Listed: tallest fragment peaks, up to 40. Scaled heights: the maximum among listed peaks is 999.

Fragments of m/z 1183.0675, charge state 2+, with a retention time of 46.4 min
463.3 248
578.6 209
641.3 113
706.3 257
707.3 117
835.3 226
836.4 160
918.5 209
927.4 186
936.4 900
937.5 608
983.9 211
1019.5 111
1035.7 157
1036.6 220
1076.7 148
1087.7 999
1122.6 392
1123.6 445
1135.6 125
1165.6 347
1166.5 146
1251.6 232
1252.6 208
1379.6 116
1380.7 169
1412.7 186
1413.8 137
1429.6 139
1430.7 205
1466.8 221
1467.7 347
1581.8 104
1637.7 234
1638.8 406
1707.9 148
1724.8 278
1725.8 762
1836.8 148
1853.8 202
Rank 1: VDNALQSGNSQESVTEQDSK(+229.16)
Chance of being right: 0.99
Modifications: a TMT 6/10/11-plex tag on K20 | Chemical formula: C92[13C]4H158N27[15N]O41 | Share of listed intensity explained: 46% | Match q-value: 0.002 | Observed mass: 2364.120 Da | Residues the ladder does not order: V1-N3, L5-Q6, G8-N9, Q17-D18, S19-K20
Labelled peaks: y2 at 463.3, y4 at 706.3, y5 at 835.3, y6 at 936.4, y7 at 1035.7, y8 at 1122.6, y9 at 1251.6, y10 at 1379.6, y11 at 1466.8, y13 at 1637.7, y14 at 1724.8, y16²⁺ at 983.9, y17²⁺ at 1019.5, b6 at 641.3, b14 at 1429.6, y6-H2O at 918.5, y4 13C at 707.3, y6 13C at 937.5, y9 13C at 1252.6

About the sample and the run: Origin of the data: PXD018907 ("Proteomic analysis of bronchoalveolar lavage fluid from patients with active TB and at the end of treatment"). Organism of origin: Homo sapiens. Sample details: material: bronchoalveolar lavage fluid supernatant; mixed groups: active TB pretreatment and end of treatment in one TMT set; extract: albumin and IgG depleted, C18 StageTip fractionated peptides; fraction: fraction 2. The peptides come from proteins digested with trypsin. Spectra from Orbitrap Fusion Lumos, fragmentation method CID. Low-resolution MS/MS; allow 0.5 m/z on fragment masses.